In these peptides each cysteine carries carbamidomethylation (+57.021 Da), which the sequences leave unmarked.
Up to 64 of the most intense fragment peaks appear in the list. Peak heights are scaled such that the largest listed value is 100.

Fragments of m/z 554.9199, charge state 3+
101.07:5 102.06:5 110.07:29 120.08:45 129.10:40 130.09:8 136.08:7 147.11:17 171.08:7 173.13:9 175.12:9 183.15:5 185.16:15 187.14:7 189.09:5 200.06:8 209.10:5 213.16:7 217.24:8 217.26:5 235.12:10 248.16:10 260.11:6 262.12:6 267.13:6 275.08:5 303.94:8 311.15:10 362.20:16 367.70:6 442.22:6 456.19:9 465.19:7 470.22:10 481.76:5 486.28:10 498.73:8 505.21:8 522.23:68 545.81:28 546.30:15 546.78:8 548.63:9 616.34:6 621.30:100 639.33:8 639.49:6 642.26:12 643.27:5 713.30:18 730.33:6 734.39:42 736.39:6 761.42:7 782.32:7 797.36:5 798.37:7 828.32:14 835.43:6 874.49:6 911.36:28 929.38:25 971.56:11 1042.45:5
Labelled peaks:
y1: 147.11
y2: 248.16
y3: 362.20
y4: 522.23
y5: 621.30
y5++: 311.15
y6: 734.39
y6++: 367.70
y7: 835.43
b2: 262.12
b4: 470.22
b6: 642.26
b7: 713.30
b8: 828.32
b9: 929.38
b9++: 465.19
b10: 1042.45
y1-H2O: 129.10
y1-NH3: 130.09
y4-NH3: 505.21
b9-H2O: 911.36
b9-H2O++: 456.19
a4: 442.22
internal IV-CO: 185.16
internal AH: 209.10
internal IV: 213.16
internal VC: 260.11
immonium H: 110.07
immonium F: 120.08
Matches:
#1 FNAHGDAN[Deamidated]TIVCNTK (very high)
Modifications: deamidation on N8
Elemental formula: C69H107N21O25S
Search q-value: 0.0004

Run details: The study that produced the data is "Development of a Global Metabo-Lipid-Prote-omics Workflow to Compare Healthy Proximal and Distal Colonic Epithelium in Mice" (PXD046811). The sample comes from Mus musculus. Sample details: genotype: wild type; health: healthy. The proteins were cleaved with trypsin. Acquisition: HCD on Q Exactive HF-X.